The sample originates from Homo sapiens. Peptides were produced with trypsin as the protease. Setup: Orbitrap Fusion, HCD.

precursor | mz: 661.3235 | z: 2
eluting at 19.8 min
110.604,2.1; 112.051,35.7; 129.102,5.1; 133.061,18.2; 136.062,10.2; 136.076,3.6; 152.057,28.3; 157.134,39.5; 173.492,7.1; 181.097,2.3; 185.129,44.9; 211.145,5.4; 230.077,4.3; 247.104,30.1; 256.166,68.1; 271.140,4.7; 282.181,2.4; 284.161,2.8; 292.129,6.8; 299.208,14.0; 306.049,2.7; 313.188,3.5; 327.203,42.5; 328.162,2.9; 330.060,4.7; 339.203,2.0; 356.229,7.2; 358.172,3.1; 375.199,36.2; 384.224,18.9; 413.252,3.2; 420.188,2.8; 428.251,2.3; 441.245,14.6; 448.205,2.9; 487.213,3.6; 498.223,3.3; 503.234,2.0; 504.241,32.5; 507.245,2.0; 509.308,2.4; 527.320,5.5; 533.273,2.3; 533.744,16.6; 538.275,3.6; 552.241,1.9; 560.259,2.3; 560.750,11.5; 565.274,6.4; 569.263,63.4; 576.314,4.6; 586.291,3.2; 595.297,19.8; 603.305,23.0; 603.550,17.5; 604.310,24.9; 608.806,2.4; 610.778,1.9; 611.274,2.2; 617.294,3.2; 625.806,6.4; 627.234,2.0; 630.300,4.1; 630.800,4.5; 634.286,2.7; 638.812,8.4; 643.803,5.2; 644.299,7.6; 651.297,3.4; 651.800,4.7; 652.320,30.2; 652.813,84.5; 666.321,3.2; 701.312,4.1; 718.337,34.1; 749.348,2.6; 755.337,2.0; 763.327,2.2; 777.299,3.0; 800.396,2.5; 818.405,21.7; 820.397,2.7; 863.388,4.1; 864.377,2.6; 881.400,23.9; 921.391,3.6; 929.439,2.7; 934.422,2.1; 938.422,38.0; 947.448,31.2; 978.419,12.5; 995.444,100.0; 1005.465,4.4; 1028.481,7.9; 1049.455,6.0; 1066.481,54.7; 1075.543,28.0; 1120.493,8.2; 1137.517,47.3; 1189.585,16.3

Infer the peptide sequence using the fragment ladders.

Neutral mass 1320.632 Da (precursor m/z 661.3235, 2+).

y series (read from the C-terminus; start 19.018, water plus a proton):
y1 133.061: +114.043 = N
y2 247.104: +114.043 = N
y3 375.199: +128.095 = K
y4 504.241: +129.042 = E
y5 603.305: +99.064 = V
y6 718.337: +115.032 = D
y7 881.400: +163.063 = Y
y8 938.422: +57.022 = G
y9 995.444: +57.022 = G
y10 1066.481: +71.037 = A
y11 1137.517: +71.036 = A
Mass difference, last y ion to MH+: 184.12 = a gap, perhaps A + L/I

Reading the b ions from the N-terminus, with a proton (1.007) as the start:
b2 185.129: +184.122 = a gap, perhaps A + L/I
b3 256.166: +71.037 = A
b4 327.203: +71.037 = A
b5 384.224: +57.021 = G
b6 441.245: +57.021 = G
b7 604.310: +163.065 = Y
b9 818.405: +214.095 = a gap, perhaps D + V
b10 947.448: +129.043 = E
b11 1075.543: +128.095 = K
b12 1189.585: +114.042 = N
Taking water and the last b ion from MH+ leaves 114.04 = N

What the steps support is <gap 184.122>AAGGYDVEKNN; they leave the rest open.

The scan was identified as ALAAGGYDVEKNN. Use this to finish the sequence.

184.122 = AL (calculated 184.121)
Calculated mass 1320.631 Da; observed 1320.632 Da.

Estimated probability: 0.99
Identified fragments:
m/z 995.444: y9
m/z 652.813: p-17^2+
m/z 256.166: b3
m/z 569.263: y11^2+
m/z 1066.481: y10
m/z 1137.517: y11
m/z 185.129: b2
m/z 327.203: b4
m/z 157.134: a2
m/z 938.422: y8
m/z 375.199: y3
m/z 718.337: y6
m/z 504.241: y4
m/z 947.448: b10
m/z 652.320: p-18^2+
m/z 247.104: y2
m/z 1075.543: b11
m/z 604.310: b7
m/z 881.400: y7
m/z 603.305: y5
m/z 818.405: b9
m/z 595.297: b12^2+
m/z 384.224: b5
m/z 133.061: y1
m/z 533.744: y10^2+
m/z 1189.585: b12
m/z 441.245: b6
m/z 299.208: a4
m/z 978.419: y9-17
m/z 560.750: y11-17^2+
m/z 1120.493: y11-17
m/z 356.229: a5
m/z 625.806: y12^2+
m/z 1049.455: y10-17
m/z 576.314: a7
m/z 230.077: y2-17
m/z 863.388: y7-18
m/z 136.076: imm Y
m/z 921.391: y8-17
m/z 487.213: y4-17
m/z 538.275: b11^2+
m/z 313.188: int LAAG
m/z 498.223: y9^2+
m/z 617.294: y12-17^2+
m/z 413.252: a6
m/z 358.172: y3-17
m/z 929.439: b10-18
m/z 864.377: y7-17
m/z 800.396: b9-18
m/z 560.259: y11-18^2+